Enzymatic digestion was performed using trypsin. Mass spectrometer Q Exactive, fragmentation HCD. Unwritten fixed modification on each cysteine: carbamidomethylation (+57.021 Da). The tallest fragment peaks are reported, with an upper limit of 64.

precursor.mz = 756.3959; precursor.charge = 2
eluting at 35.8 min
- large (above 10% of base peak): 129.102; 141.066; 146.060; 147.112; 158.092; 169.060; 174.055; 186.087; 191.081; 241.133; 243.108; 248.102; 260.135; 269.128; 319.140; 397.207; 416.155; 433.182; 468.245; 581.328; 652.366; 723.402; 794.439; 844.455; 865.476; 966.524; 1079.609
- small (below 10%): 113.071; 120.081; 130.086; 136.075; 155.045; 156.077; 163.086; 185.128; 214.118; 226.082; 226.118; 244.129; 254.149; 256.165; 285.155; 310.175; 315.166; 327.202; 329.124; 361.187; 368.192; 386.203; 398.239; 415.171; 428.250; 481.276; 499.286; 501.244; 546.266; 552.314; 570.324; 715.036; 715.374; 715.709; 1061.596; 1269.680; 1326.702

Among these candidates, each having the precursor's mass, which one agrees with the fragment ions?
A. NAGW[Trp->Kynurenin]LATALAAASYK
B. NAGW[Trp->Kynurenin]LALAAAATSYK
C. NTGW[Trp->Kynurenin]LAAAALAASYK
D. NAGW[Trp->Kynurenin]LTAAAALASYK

Select D (NAGW[Trp->Kynurenin]LTAAAALASYK). Ion matches (b and y): 14 for A, 11 for B, 8 for C and 17 for D.

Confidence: high
What each peak is: 129.102 -> y1-H2O | 130.086 -> y1-NH3 | 136.075 -> immonium Y | 147.112 -> y1 | 158.092 -> a2 | 169.060 -> b2-NH3 | 185.128 -> internal-AL | 186.087 -> b2 | 214.118 -> internal-AAA | 226.082 -> b3-NH3 | 226.118 -> internal-TAA-H2O | 243.108 -> b3 | 244.129 -> internal-TAA | 248.102 -> internal-GW[Trp->Kynurenin] | 256.165 -> internal-AAL | 285.155 -> internal-AAAA | 310.175 -> y2 | 315.166 -> internal-TAAA | 319.140 -> internal-AGW[Trp->Kynurenin] | 327.202 -> internal-AAAL | 361.187 -> internal-GW[Trp->Kynurenin]L | 397.207 -> y3 | 415.171 -> b4-H2O | 416.155 -> b4-NH3 | 433.182 -> b4 | 468.245 -> y4 | 546.266 -> b5 | 581.328 -> y5 | 652.366 -> y6 | 723.402 -> y7 | 794.439 -> y8 | 865.476 -> y9 | 966.524 -> y10 | 1061.596 -> y11-H2O | 1079.609 -> y11 | 1269.680 -> y12 | 1326.702 -> y13